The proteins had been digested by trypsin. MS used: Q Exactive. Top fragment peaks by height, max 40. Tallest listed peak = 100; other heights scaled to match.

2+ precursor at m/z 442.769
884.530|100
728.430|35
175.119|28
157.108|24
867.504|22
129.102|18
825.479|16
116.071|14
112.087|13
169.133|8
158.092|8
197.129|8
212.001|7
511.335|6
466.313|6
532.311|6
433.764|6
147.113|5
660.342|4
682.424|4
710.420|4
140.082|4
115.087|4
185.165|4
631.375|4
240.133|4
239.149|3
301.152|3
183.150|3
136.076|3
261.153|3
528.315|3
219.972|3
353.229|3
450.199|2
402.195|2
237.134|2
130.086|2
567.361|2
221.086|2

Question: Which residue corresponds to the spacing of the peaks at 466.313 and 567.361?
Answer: Difference 101.048, in line with threonine (T) (residue mass 101.048).

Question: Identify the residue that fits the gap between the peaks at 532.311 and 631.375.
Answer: Gap of 99.064 observed, consistent with residue mass 99.068 for valine (V).

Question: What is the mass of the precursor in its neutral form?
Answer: Applying (m/z − 1.00728) × 2 yields 883.523 Da.

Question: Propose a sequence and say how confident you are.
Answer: RPVITE[+14.0157]R - 90%

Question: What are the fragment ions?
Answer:
mz,ion
112.087,immonium R-NH3
157.108,y1-H2O
158.092,y1-NH3
175.119,y1
237.134,b2-NH3
301.152,y2-NH3
353.229,b3
402.195,y3-NH3
433.764,prec-H2O 2+
466.313,b4
532.311,y4
567.361,b5
631.375,y5
682.424,a6
710.420,b6
728.430,y6
884.530,prec

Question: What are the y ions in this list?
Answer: y1, y4, y5 and y6.

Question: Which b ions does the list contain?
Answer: b3, b4, b5 and b6.